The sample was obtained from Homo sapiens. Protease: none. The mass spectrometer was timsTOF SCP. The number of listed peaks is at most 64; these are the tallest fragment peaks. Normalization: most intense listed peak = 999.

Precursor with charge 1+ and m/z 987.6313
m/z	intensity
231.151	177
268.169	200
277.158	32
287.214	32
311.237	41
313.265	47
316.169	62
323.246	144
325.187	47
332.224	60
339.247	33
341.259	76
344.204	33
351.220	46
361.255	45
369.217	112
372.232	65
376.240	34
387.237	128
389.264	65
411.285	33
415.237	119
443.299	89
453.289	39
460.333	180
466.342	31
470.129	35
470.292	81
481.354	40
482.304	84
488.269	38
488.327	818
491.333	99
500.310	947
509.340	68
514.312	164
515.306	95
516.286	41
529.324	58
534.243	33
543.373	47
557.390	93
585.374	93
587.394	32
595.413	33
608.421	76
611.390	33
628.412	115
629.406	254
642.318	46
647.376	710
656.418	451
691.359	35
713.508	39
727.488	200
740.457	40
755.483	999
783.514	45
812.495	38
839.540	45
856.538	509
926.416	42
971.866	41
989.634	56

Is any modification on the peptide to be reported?
The answer is no.

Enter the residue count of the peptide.
Length: 9 residues.

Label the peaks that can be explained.
y3 332.224
y5 500.310
y6 647.376
b3 341.259
b4 488.327
b5 585.374
b6 656.418
b7 755.483
b8 856.538
y5-H2O 482.304
a3 313.265
a4 460.333
a5 557.390
a7 727.488
internal PAV 268.169
internal FPA 316.169
internal VFP 344.204
internal PAVT 369.217
internal VFPA 415.237

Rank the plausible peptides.
KLVFPAVTI [99%]

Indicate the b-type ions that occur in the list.
b3, b4, b5, b6, b7 and b8.

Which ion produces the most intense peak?
The signal at m/z 755.483 is annotated b7: the first 7 residues (KLVFPAV), charge 1+.

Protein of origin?
Epithelial sodium channel subunit alpha (SCNN1A, P37088), residues 124 to 132.

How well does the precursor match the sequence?
Calc. m/z 987.6237, error +7.7 ppm.